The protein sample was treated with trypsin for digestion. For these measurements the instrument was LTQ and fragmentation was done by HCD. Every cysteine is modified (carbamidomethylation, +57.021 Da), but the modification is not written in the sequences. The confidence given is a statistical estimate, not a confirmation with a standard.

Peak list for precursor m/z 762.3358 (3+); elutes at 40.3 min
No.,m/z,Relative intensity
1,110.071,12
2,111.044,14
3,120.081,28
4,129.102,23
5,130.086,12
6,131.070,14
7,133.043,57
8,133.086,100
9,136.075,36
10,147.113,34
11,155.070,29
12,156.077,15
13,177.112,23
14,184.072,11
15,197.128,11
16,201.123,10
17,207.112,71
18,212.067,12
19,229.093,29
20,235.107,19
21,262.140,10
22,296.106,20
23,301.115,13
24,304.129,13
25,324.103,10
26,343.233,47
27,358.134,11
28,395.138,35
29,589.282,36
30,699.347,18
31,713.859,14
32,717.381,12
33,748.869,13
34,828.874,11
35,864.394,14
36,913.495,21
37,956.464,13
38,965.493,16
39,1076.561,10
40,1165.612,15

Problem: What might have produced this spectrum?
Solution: SFCYACFTGDYPVKPTEDK
Estimated confidence: 0.99

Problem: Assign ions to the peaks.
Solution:
* 207.112 = a2
* 133.043 = immonium C(cam)
* 589.282 = y5
* 136.075 = immonium Y
* 395.138 = b3
* 147.113 = y1
* 120.081 = immonium F
* 129.102 = y1-H2O
* 913.495 = y8
* 235.107 = b2
* 864.394 = y15++
* 748.869 = y13++
* 130.086 = y1-NH3
* 717.381 = y6
* 828.874 = y14++
* 262.140 = y2
* 1076.561 = y9

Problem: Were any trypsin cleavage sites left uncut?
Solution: Missed cleavages: none.

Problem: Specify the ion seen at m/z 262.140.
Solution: Identity of m/z 262.140: y2 - the last 2 residues (DK), charge 1+.

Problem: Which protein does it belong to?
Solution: Amidophosphoribosyltransferase 2, chloroplastic (ASE2, Q9STG9), residues 518 to 536; the same sequence is also encoded elsewhere (other genes: 1).

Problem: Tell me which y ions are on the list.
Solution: y1, y2, y5, y6, y8, y9, y13, y14 and y15.